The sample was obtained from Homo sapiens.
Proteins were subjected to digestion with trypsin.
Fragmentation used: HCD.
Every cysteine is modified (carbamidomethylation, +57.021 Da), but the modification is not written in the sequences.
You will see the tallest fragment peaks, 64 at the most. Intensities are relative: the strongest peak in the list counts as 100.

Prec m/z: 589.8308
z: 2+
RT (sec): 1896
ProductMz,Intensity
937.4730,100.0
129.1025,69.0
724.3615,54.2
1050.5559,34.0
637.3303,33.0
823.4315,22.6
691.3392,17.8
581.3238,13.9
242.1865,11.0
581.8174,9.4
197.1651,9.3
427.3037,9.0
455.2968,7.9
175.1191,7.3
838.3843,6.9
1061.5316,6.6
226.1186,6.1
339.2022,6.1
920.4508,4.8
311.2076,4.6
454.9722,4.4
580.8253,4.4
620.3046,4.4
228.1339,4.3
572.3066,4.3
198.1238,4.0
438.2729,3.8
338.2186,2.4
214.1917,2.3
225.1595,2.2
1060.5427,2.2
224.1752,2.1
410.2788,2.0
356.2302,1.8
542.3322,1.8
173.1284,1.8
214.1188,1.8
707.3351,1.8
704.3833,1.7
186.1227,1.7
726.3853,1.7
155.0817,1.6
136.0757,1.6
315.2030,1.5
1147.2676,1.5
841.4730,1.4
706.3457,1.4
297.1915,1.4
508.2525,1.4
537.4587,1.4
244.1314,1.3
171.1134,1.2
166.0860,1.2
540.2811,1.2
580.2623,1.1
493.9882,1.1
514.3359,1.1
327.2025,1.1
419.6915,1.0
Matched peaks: 175.1191 -> y1 +R, 540.2811 -> y4 +TTY, 637.3303 -> y5 +P, 724.3615 -> y6 +S, 823.4315 -> y7 +V, 937.4730 -> y8 +N, 1050.5559 -> y9 +I, 242.1865 -> b2 +KI, 356.2302 -> b3 +N, 455.2968 -> b4 +V, 542.3322 -> b5 +S, 841.4730 -> b8 +PTT, 620.3046 -> y5-NH3, 706.3457 -> y6-H2O, 707.3351 -> y6-NH3, 920.4508 -> y8-NH3, 224.1752 -> b2-H2O, 225.1595 -> b2-NH3, 338.2186 -> b3-H2O, 339.2022 -> b3-NH3, 438.2729 -> b4-NH3, 214.1917 -> a2, 427.3037 -> a4, 514.3359 -> a5, 580.8253 -> precursor-H2O++, 581.3238 -> precursor-NH3++, 186.1227 -> internal NV-CO, 214.1188 -> internal NV, 228.1339 -> internal IN, 327.2025 -> internal INV, 136.0757 -> imm(Y)
Peptide matches:
  KINVSPTTYR (99%)
PTMs: none
Elemental formula: C52H87N15O16
Mass error: +1.3 ppm
Matched intensity: 67%
Cleavages seen: 8 of 9
Protein: Guanylate cyclase soluble subunit alpha-1 (GUCY1A1, Q02108)
Protein positions: 615-624
Taxon: Homo sapiens